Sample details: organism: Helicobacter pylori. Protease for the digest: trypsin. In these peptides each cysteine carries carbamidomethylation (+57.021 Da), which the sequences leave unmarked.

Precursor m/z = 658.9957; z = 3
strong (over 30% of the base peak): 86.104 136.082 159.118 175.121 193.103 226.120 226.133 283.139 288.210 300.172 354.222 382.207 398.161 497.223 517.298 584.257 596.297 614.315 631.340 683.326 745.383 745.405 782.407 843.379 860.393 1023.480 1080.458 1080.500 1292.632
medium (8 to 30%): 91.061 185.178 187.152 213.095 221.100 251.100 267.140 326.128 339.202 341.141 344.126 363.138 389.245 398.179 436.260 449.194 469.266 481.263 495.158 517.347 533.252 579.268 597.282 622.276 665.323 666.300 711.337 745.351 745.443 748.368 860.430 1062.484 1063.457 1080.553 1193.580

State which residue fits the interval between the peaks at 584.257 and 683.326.
It works out to 99.069, which fits valine (V) (residue mass 99.068).

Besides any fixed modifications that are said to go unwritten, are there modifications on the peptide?
Yes, as follows: deamidation on N12.

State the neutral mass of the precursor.
It comes to 1973.965 Da, via (m/z − 1.00728) × 3.

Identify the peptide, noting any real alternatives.
SVDPQGVVIGYN(+0.98)NNQTLR
Reliability: strong
Not ruled out: SVDPQGVVIGYNN(+0.98)NQTLR, very weak
Localization is not certain.

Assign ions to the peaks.
159.12 a2
175.12 y1
283.14 internal PQG
288.21 y2
341.14 internal DPQ
382.21 internal PQGV
389.25 y3
398.16 internal DPQG
449.19 internal IGYN(+0.98)
517.30 y4
584.26 b6
597.28 y10^2
614.32 y5-NH3
631.34 y5
665.32 b7-H2O
666.30 b7-NH3
683.33 b7
745.41 y6
782.41 b8
843.38 y7-NH3
860.43 y7
1023.48 y8
1062.48 y9-H2O
1063.46 y9-NH3
1080.50 y9
1193.58 y10
1292.63 y11

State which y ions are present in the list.
y1, y2, y3, y4, y5, y6, y7, y8, y9, y10 and y11.